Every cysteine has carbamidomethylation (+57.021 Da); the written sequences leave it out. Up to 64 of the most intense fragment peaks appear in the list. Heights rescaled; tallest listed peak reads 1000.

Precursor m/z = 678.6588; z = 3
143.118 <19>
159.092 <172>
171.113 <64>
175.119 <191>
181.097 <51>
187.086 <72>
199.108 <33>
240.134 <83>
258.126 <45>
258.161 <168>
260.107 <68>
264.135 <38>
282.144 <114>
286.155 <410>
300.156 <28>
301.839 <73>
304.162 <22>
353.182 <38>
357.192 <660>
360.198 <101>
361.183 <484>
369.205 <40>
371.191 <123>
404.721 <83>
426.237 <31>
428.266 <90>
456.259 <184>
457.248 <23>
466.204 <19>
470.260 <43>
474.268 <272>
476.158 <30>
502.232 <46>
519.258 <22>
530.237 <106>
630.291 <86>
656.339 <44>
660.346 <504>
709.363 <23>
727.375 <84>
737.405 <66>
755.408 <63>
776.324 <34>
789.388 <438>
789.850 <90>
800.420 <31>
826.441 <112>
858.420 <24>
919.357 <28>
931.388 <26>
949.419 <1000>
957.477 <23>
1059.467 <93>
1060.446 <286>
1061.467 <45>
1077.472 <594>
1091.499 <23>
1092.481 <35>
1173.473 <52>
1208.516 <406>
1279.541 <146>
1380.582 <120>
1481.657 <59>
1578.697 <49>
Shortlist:
1) VWAVPTTAMQCEWLGER | 99%
Modified residues: only the fixed ones; Monoisotopic mass: 2032.9499 Da; Precursor error: +2.3 ppm; Bonds covered: 15 of 16; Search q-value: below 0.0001; Protein match: Amine oxidase domain-containing protein (SMACR_02507, A0A8S8ZV60); Position in protein: 164-180; Neutral mass: 2032.955 Da; Stretches of unproven order: V1-W2
Assigned peaks: 143.118 (internal AV-CO); 159.092 (imm(W)); 171.113 (internal AV); 175.119 (y1); 181.097 (y3++); 199.108 (internal PT); 258.126 (internal WA); 258.161 (a2); 260.107 (internal MQ); 282.144 (internal PTT-H2O); 286.155 (b2); 300.156 (internal PTT); 304.162 (y2); 357.192 (b3); 361.183 (y3); 371.191 (internal PTTA); 428.266 (a4); 456.259 (b4); 457.248 (y4-NH3); 466.204 (y7-H2O++); 474.268 (y4); 476.158 (internal CEW); 502.232 (internal PTTAM); 530.237 (y8-H2O++); 630.291 (internal PTTAMQ); 660.346 (y5); 737.405 (b7-H2O); 755.408 (b7); 789.388 (y6); 789.850 (y13++); 826.441 (b8); 949.419 (y7); 957.477 (b9); 1059.467 (y8-H2O); 1060.446 (y8-NH3); 1077.472 (y8); 1208.516 (y9); 1279.541 (y10); 1380.582 (y11); 1481.657 (y12); 1578.697 (y13)

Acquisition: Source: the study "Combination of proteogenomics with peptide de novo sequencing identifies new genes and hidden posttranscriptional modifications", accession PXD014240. The sample originates from Sordaria macrospora. Experimental condition: strain: R19027 (wild type); genotype: wild type; genome: PRJNA391581; material: mycelium; time: 7 days; medium: BMM liquid medium; method: trypsin digestion, pH 8. The protease used was trypsin.